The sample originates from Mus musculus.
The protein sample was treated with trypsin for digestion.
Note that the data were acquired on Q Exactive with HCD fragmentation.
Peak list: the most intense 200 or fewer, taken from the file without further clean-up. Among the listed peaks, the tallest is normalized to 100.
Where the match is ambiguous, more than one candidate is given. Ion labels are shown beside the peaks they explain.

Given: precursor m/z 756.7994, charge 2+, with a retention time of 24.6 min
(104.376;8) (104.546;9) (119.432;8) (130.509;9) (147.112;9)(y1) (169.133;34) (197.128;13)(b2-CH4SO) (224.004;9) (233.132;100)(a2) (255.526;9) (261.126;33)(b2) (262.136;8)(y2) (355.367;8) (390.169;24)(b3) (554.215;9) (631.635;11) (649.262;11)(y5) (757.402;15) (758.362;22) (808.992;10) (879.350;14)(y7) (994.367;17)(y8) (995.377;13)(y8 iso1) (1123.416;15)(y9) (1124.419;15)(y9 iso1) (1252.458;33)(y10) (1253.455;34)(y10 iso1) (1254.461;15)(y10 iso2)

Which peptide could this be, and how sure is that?
M(ox)IEEDTEEEEDK
Match confidence: confident
Alternatives: none

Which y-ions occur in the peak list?
y1, y2, y5, y7, y8, y9 and y10.

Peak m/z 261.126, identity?
m/z 261.126 is assigned as b2, that is, the first 2 residues (MI), charge 1+.

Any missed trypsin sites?
No.

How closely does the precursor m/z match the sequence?
The error is +1.4 ppm relative to the theoretical m/z of 756.7983.